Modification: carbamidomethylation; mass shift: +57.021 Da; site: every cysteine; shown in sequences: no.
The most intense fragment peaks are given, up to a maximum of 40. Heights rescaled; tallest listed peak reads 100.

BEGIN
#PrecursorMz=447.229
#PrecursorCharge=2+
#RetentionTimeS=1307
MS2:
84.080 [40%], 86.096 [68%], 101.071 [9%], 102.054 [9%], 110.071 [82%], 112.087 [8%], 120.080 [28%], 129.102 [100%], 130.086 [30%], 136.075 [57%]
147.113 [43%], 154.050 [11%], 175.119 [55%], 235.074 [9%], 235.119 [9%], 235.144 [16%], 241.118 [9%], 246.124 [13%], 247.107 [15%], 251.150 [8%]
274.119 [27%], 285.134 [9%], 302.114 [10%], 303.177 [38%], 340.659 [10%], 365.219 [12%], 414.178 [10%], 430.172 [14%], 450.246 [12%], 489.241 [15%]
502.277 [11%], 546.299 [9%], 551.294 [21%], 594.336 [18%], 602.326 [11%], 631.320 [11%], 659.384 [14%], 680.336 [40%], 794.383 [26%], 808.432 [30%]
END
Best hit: SM(+15.99)LSVGQR, 70% or QYLADQR, 15%
Different peptides fit this precursor.
Identified fragments for the first candidate: 86.096 imm(L/I), 175.119 y1, 303.177 y2, 659.384 y6, 101.071 imm(Q), 546.299 y5, 235.074 b2, 112.087 imm(R-17)

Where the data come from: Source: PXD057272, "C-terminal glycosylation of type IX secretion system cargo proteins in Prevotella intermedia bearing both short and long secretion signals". Sampled organism(s): Prevotella intermedia ATCC 25611 = DSM 20706. Experimental condition: strain: ATCC 25611; medium: brain-heart infusion and tryptic soy broth with hemin, vitamin K and cysteine; time: 24 h growth. Digestion was done with trypsin. Instrument of acquisition: Orbitrap Fusion Lumos.